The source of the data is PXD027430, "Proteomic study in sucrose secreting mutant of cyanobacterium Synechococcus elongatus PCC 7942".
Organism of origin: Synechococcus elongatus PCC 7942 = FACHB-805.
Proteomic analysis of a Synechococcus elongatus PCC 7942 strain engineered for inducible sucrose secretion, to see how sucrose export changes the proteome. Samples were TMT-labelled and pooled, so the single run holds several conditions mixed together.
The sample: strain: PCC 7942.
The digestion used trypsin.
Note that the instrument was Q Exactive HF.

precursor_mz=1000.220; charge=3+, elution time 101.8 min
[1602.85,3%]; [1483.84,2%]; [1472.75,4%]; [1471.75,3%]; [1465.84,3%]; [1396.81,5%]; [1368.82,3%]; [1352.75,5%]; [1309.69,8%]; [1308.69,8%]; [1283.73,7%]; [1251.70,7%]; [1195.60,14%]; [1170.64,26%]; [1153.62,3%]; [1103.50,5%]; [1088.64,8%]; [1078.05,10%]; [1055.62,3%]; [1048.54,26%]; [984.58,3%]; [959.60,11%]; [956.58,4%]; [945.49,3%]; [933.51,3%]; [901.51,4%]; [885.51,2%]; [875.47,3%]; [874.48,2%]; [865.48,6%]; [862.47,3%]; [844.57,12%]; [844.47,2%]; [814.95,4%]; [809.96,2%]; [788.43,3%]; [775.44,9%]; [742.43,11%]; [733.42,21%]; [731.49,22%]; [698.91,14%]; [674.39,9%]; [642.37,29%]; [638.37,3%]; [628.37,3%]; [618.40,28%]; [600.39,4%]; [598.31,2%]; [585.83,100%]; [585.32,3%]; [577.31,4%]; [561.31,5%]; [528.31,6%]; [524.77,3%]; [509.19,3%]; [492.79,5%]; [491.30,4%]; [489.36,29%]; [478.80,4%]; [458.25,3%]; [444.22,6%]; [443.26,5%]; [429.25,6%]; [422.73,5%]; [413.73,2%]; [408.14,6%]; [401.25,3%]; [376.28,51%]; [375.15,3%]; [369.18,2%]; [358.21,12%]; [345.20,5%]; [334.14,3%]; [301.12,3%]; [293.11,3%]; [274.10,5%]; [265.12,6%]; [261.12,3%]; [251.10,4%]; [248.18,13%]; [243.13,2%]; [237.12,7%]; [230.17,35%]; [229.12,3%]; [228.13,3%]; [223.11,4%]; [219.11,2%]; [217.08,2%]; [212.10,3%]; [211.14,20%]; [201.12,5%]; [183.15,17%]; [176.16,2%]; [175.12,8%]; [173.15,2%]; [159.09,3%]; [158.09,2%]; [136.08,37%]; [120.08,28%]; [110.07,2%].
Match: [TMT6plex]-RAQVNSVADLLSYTYEDLLEIK[TMT6plex]
Chance of being right: 0.99
Not ruled out: none
Elemental formula: C129[13C]8H222N30[15N]2O42
Calculated monoisotopic mass: 2997.6428 Da
Matched intensity: 66%
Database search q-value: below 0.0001
Protein: DNA-directed RNA polymerase subunit alpha (rpoA, Q31L30)
Location: 261-282
Species: Synechococcus elongatus
Neutral mass: 2997.638 Da
Residues whose order the peaks leave open: R1-S6
Peak assignments:
136.08,imm. Y
201.12,int(LS)
223.11,int(SY-CO)
228.13,int(QV)
229.12,int(DL)
230.17,whole tag
237.12,int(YT-CO)
243.13,int(LE)
251.10,int(SY)
265.12,int(YT)
293.11,int(YE)
376.28,y1
408.14,int(YED)
443.26,b6^2
489.36,y2
492.79,b7^2
509.19,int(TYED)
528.31,b8^2
577.31,b9-NH3^2
585.83,b9^2
600.39,y3-H2O
618.40,y3
642.37,b10^2
698.91,b11^2
731.49,y4
733.42,b12-H2O^2
742.43,b12^2
814.95,b13-H2O^2
844.57,y5
865.48,b14-H2O^2
874.48,b14^2
885.51,b6
956.58,a7
959.60,y6
984.58,b7
1055.62,b8
1078.05,b17^2
1088.64,y7
1153.62,b9-NH3
1170.64,b9
1251.70,y8
1283.73,b10
1352.75,y9
1368.82,a11
1396.81,b11
1465.84,b12-H2O
1483.84,b12
1602.85,y11